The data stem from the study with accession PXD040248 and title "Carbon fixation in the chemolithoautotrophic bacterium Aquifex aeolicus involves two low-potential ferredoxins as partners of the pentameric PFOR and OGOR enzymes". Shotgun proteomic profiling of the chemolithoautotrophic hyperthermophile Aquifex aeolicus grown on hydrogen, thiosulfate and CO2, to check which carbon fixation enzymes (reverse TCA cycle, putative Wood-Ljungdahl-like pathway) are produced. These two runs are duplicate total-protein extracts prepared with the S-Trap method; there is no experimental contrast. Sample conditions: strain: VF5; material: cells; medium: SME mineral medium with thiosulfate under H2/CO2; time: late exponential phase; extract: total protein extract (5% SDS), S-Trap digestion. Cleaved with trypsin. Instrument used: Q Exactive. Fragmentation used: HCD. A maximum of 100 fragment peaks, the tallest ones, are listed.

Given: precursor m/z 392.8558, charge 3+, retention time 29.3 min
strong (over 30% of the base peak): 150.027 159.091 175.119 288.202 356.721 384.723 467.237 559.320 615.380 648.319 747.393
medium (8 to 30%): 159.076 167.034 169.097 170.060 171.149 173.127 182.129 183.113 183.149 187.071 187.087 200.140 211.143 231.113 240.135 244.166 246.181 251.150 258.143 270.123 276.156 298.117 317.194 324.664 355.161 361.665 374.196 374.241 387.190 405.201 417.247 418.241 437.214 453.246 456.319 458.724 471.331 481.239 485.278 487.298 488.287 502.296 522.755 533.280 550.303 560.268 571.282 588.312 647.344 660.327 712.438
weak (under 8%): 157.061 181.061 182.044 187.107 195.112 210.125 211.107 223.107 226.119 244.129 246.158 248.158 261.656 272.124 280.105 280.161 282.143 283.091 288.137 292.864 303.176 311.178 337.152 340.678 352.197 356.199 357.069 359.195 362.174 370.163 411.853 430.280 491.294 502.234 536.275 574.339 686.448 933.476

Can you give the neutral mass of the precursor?
M = (m/z − 1.00728) × 3 = 1175.546 Da.

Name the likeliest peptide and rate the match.
1. GGEWVDKEEK (99%)

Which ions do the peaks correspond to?
159.091	W immonium
258.143	y2-H2O
276.156	y2
324.664	y5++
374.196	y6++
387.190	y3-H2O
405.201	y3
458.724	y7-NH3++
467.237	y7++
522.755	y8-H2O++
560.268	y9++
648.319	y5
747.393	y6
933.476	y7

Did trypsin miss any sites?
The enzyme failed to cut after K7, giving a count of 1.